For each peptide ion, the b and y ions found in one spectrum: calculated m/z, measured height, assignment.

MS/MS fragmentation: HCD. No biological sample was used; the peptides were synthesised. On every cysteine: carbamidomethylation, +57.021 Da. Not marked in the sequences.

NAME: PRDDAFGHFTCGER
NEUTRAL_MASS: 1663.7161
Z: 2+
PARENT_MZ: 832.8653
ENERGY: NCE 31
#Ion m/z,height [%],ion
175.119,41,y1+
254.161,31,b2+
304.162,2,y2+
361.183,6,y3+
369.188,24,b3+
448.704,5,b8++
484.215,100,b4+
521.214,5,y4+
522.238,2,b9++
555.252,8,b5+
572.762,3,b10++
622.261,10,y5+
648.775,3,y11++
652.777,6,b11++
681.288,3,b12++
702.321,9,b6+
706.288,4,y12++
745.810,12,b13++
759.342,9,b7+
769.330,12,y6+
784.339,12,y13++
896.401,11,b8+
906.389,13,y7+
963.410,20,y8+
1043.469,8,b9+
1110.479,15,y9+
1144.517,2,b10+
1181.516,76,y10+
1296.543,25,y11+
1361.569,2,b12+
1411.570,28,y12+
1490.612,24,b13+

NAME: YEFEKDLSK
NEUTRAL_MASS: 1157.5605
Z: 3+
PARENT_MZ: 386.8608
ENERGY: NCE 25
#Ion m/z,height [%],ion
147.113,16,y1+
234.145,18,y2+
293.113,24,b2+
295.679,5,y5++
347.229,19,y3+
360.200,5,y6++
406.677,1,b6++
433.735,100,y7++
440.182,2,b3+
462.256,24,y4+
498.256,51,y8++
590.351,25,y5+
719.393,19,y6+
812.346,1,b6+

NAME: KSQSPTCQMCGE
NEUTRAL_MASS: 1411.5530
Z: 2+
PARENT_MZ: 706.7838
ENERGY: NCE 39
#Ion m/z,height [%],ion
148.060,57,y1+
205.082,61,y2+
216.134,16,b2+
315.166,10,b6++
344.193,25,b3+
365.113,100,y3+
431.225,43,b4+
459.211,9,b8++
496.153,8,y4+
524.731,3,b9++
528.278,5,b5+
624.212,2,y5+
629.325,37,b6+
789.356,22,b7+
917.415,44,b8+
982.343,3,y8+
1048.455,15,b9+
1208.486,1,b10+

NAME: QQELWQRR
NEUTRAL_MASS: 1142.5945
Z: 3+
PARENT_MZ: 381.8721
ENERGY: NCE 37
#Ion m/z,height [%],ion
166.114,2,y2++
175.119,100,y1+
230.143,16,y3++
323.183,64,y4++
331.220,4,y2+
379.725,54,y5++
444.246,39,y6++
459.279,9,y3+
485.249,4,b7++
508.275,8,y7++
645.358,5,y4+

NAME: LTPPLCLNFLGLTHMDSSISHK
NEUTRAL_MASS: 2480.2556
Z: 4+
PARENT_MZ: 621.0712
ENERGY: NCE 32
#Ion m/z,height [%],ion
147.113,9,y1+
215.139,24,b2+
284.172,7,y2+
371.204,8,y3+
438.215,1,y12+++
475.910,2,y13+++
484.288,1,y4+
521.243,16,y9++
522.329,2,b5+
571.320,2,y5+
571.767,19,y10++
628.309,6,y11++
656.819,100,y12++
658.352,11,y6+
682.359,10,b6+
713.361,33,y13++
724.031,4,y19+++
756.382,41,y20+++
773.379,12,y7+
786.896,16,y14++
795.443,1,b7+
843.917,7,y15++
900.459,3,y16++
904.419,16,y8+
909.486,5,b8+
912.463,3,b16++
980.474,2,y17++
1037.016,1,y18++
1041.478,9,y9+
1056.555,3,b9+
1085.543,2,y19++
1142.526,5,y10+
1226.660,2,b11+
1312.631,4,y12+

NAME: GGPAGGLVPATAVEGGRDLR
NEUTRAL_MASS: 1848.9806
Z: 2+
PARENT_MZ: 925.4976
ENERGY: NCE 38
#Ion m/z,height [%],ion
175.119,18,y1+
212.103,15,b3+
283.140,14,b4+
288.203,100,y2+
340.162,9,b5+
397.183,20,b6+
403.230,5,y3+
510.267,26,b7+
609.336,10,b8+
621.333,24,y12++
670.868,5,y13++
673.374,15,y6+
755.920,3,y15++
784.431,7,y16++
802.417,3,y7+
868.476,5,y18++
896.987,2,y19++
972.522,5,y9+
1073.570,3,y10+
1241.660,42,y12+
1340.728,6,y13+
1562.792,17,b18+